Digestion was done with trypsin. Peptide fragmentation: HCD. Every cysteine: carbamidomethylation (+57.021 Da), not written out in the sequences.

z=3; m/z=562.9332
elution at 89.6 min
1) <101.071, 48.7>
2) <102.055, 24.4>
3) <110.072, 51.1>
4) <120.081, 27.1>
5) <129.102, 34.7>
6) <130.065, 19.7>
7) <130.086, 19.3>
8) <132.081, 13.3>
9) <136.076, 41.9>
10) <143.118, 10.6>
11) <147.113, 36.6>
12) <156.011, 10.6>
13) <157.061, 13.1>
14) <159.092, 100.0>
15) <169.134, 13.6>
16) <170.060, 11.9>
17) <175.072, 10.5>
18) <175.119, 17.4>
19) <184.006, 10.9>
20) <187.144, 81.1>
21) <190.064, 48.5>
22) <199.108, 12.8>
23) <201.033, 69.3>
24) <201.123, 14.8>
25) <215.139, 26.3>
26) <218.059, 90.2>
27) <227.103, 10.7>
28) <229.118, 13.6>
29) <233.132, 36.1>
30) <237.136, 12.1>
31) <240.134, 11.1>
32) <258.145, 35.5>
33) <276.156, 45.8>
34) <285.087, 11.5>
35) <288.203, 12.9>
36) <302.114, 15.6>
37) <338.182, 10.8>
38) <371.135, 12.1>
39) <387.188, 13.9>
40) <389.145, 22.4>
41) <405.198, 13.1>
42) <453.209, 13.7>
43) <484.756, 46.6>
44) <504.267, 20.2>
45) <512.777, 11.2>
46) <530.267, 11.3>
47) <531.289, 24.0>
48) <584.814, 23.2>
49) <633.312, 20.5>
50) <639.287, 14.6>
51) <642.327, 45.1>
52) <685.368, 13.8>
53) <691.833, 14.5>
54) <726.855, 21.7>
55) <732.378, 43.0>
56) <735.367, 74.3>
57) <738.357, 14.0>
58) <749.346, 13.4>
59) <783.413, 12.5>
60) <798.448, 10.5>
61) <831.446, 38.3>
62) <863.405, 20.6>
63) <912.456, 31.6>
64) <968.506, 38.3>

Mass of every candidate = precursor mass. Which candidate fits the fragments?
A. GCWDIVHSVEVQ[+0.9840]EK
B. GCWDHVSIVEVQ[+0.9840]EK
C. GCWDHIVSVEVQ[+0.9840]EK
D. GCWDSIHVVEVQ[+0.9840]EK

The answer is D, GCWDSIHVVEVQ[+0.9840]EK. Ion matches (b and y): 10 for A, 10 for B, 10 for C and 13 for D.

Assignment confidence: 0.99
Peak labels:
102.06: immonium E
110.07: immonium H
129.10: y1-H2O
130.09: y1-NH3
147.11: y1
159.09: immonium W
190.06: a2
201.12: SI internal
218.06: b2
229.12: VE internal
237.14: HV internal
258.15: y2-H2O
276.16: y2
302.11: WD internal
338.18: SIH internal
371.14: WDS-H2O internal
387.19: y3-H2O
389.15: WDS internal
405.20: y3
453.21: DSIH internal
484.76: y8++
504.27: y4
584.81: y10++
633.31: y5
642.33: y11++
726.86: y12-NH3++
732.38: y6
735.37: y12++
831.45: y7
968.51: y8